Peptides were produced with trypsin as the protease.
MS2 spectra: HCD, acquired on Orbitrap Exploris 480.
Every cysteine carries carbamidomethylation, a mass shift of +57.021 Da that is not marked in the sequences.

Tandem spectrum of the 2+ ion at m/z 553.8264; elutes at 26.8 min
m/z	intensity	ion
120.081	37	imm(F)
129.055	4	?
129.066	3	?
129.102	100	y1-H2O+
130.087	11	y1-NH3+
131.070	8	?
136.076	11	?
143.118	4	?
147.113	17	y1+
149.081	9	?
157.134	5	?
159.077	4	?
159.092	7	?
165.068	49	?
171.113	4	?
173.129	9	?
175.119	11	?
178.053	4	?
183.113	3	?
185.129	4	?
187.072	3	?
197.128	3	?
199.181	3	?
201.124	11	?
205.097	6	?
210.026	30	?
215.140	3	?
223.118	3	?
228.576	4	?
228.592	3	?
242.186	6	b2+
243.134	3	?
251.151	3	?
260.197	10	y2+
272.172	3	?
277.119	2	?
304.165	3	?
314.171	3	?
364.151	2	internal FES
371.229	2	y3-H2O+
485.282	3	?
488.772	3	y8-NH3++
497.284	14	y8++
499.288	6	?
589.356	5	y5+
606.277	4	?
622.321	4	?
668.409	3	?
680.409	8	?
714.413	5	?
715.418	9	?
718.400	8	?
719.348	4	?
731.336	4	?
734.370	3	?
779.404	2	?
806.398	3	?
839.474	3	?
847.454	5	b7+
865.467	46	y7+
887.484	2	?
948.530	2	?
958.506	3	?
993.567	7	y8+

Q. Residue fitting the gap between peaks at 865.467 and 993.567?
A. The match is lysine (K): gap 128.100, residue mass 128.095.

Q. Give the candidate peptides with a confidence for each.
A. IKFESLEIK
Match confidence: almost certain

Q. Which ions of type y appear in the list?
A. y1, y2, y5, y7 and y8.